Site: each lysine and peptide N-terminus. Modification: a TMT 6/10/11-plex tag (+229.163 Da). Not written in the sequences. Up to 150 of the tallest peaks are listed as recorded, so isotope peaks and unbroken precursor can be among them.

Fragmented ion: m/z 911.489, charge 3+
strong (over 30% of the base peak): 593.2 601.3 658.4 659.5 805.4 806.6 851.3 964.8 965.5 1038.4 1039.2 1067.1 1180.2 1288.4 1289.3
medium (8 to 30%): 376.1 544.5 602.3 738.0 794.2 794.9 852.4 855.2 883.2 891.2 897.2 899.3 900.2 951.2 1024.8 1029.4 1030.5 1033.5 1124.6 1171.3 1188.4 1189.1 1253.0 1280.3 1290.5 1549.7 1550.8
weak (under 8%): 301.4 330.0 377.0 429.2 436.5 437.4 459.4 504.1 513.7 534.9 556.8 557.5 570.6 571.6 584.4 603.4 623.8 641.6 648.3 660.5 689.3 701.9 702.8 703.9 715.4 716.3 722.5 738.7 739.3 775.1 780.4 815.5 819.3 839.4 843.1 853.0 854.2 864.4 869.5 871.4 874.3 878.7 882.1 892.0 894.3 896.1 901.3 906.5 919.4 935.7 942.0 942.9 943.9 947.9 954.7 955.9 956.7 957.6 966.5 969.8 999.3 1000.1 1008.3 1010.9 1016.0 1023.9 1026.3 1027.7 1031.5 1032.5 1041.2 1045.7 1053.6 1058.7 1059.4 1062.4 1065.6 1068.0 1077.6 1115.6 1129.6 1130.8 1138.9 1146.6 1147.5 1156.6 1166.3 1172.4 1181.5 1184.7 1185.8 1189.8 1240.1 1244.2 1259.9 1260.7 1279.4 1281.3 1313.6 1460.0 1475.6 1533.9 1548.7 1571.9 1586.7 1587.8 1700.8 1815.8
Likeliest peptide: QTQQRPTDMSALNNLFGPQK
Confidence in the match: 99%
Chemical formula: C112[13C]8H196N32[15N]2O36S
Backbone bonds with an ion: 12 of 19
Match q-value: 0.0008
Protein: SCY1-like protein 2 (SCYL2, Q6P3W7)
Taxon: Homo sapiens
Neutral mass: 2731.445 Da
Order not fixed by the main ion series: T2-Q4, T7-D8, M9-L12, N14-L15
Peak annotations: b(8)^2 593.2, b(15)^2 964.8, y(4) 658.4, b(13)^2 851.3, b(16)^2 1038.4, y(5) 805.4, y(3) 601.3, y(4) iso1 659.5, b(12)^2 794.2, y(1) 376.1, b(14)-NH3^2 or b(14)-H2O^2 899.3, y(3) iso1 602.3, y(14)^2 883.2, y(19)^2 1188.4, b(16)-NH3^2 or b(16)-H2O^2 1029.4, y(8) 1146.6, y(7) 1032.5, b(5) 871.4, y(12) 1548.7, b(13) 1700.8, b(12) 1586.7, y(2) 504.1, b(4) 715.4, b(12) iso1 1587.8, y(1) iso1 377.0

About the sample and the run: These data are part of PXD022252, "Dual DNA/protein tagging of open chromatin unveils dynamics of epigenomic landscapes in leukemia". The analysed material came from Homo sapiens. Sample conditions: material: nuclear lysate; extract: streptavidin enrichment of biotin-tagged chromatin proteins. Protein cleavage by trypsin. Fragmentation: CID; instrument: LTQ Orbitrap. Fragment tolerance: 0.5 m/z.